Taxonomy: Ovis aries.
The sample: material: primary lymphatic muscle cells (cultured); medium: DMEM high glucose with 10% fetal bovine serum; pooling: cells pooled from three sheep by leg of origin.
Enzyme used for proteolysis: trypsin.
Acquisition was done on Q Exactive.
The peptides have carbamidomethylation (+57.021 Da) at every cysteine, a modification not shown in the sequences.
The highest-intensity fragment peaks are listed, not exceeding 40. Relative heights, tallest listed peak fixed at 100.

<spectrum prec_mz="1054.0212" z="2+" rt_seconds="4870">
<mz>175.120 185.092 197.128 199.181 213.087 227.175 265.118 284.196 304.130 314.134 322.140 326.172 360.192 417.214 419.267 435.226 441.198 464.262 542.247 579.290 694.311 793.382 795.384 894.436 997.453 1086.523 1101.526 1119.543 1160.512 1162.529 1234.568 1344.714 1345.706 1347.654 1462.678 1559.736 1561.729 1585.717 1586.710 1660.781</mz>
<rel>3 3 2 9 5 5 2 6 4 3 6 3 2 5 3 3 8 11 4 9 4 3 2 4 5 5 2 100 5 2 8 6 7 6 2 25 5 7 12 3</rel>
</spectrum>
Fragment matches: y1 at 175.120; PD-CO internal at 185.092; a2 at 199.181; PD internal at 213.087; b2 at 227.175; YT internal at 265.118; b3 at 284.196; GYT-H2O internal at 304.130; TPD internal at 314.134; GYT internal at 322.140; PDL internal at 326.172; IGYT internal at 435.226; PDLD internal at 441.198; y4 at 464.262; y5 at 579.290; y6 at 694.311; y7 at 793.382; y8 at 894.436; y10-H2O at 1101.526; y10 at 1119.543; y11 at 1234.568; y12 at 1347.654; y13 at 1462.678; y14 at 1559.736; y15 at 1660.781
Proposed peptides:
1. IIGYTPDLDPQTVDDAFAR: 0.99
Calculated monoisotopic mass: 2106.0269 Da
Error: +0.4 ppm
Explained intensity: 77%
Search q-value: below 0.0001
Neutral mass: 2106.028 Da
Residues the ladder does not order: P10-Q11, A16-A18